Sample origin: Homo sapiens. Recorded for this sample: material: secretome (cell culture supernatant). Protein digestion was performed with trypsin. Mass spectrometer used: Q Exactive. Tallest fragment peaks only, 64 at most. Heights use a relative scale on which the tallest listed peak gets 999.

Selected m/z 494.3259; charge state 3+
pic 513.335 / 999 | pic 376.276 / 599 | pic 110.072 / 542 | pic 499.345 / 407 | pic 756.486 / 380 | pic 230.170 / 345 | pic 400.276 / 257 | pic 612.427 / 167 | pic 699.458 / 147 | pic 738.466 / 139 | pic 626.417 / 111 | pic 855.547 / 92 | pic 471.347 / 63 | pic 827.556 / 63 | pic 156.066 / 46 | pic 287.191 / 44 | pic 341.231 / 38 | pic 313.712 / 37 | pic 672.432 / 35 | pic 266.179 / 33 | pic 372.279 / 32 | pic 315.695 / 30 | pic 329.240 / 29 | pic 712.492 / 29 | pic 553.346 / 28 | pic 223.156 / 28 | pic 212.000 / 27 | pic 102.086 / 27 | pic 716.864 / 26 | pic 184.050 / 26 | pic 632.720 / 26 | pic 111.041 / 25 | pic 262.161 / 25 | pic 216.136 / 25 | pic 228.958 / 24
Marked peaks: 110.072 -> imm(H), 230.170 -> tag ion, 287.191 -> b1+, 313.712 -> y3++, 372.279 -> a2+, 376.276 -> y1+, 400.276 -> b2+, 471.347 -> a3+, 499.345 -> b3+, 513.335 -> y2+, 553.346 -> b9++, 612.427 -> b4+, 626.417 -> y3+, 699.458 -> b5+, 738.466 -> b6-H2O+, 756.486 -> b6+, 827.556 -> a7+, 855.547 -> b7+
First choice: (tmt)-GLVLSGVLHK(tmt) (confident)
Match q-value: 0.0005
Protein match: Serpin B3 (SERPINB3, P29508)
Protein positions: 322-331